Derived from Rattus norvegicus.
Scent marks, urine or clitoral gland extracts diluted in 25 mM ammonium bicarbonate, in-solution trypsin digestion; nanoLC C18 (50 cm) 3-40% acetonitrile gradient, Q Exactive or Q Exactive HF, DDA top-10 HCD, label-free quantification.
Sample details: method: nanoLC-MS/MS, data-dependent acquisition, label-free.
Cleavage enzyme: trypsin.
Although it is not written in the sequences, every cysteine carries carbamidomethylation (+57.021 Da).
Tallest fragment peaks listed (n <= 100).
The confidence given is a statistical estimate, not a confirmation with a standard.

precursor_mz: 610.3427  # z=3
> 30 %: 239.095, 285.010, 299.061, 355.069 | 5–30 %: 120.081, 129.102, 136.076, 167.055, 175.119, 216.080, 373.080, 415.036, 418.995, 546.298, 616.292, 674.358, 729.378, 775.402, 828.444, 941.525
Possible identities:
1. KDVSGEIVLITGAGSGLGR, 90%
PTMs: none
Elemental formula: C78H137N23O27
Calculated mass: 1828.0054 Da
Precursor mass error: +0.5 ppm
Intensity explained: 30%
Bonds covered: 8 of 18
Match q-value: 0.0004
Organism: Rattus norvegicus
Order not shown by the fragments: K1-E6, G12-A13, G14-G18
Peaks accounted for:
ion	m/z
y1	175.12
y6	546.30
b6	616.29
y8	674.36
b7	729.38
y9	775.40
b8	828.44
b9	941.53